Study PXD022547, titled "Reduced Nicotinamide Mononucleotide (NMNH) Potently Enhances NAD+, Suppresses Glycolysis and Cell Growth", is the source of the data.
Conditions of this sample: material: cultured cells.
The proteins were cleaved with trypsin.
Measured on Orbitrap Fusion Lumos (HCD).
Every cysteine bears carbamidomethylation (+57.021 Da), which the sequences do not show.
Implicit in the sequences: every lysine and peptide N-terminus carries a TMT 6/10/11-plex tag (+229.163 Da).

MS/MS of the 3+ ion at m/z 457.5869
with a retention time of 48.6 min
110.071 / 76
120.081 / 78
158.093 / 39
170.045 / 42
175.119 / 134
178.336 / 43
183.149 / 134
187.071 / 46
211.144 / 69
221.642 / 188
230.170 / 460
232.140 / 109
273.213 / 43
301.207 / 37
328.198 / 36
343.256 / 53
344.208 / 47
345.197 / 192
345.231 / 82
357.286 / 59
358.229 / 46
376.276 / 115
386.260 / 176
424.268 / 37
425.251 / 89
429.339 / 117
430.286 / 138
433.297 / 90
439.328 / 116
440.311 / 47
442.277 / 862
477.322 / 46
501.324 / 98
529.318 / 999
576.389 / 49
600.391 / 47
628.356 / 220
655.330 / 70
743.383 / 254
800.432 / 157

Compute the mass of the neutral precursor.
A neutral mass of 1369.739 Da follows from (m/z − 1.00728) × 3.

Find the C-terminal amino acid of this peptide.
Arginine, i.e. R.

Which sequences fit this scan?
DIAVDGEPLGR, probability 0.99

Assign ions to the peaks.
{"y1": 175.119, "y2": 232.140, "y4": 442.277, "y4++": 221.642, "b1": 345.197, "b3": 529.318, "b6": 800.432, "y1-NH3": 158.093, "y3-NH3": 328.198, "y4-H2O": 424.268, "y4-NH3": 425.251, "a2": 430.286, "a3": 501.324, "int(PL-CO)": 183.149, "int(GE)": 187.071, "int(PL)": 211.144, "whole tag": 230.170}

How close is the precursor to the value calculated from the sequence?
We calculate m/z 457.5874, so the error is -1.1 ppm.

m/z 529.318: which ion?
The ion at m/z 529.318 is b3, corresponding to the first 3 residues (DIA), charge 1+.

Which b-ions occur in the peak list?
b1, b3 and b6.

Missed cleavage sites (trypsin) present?
Zero missed sites.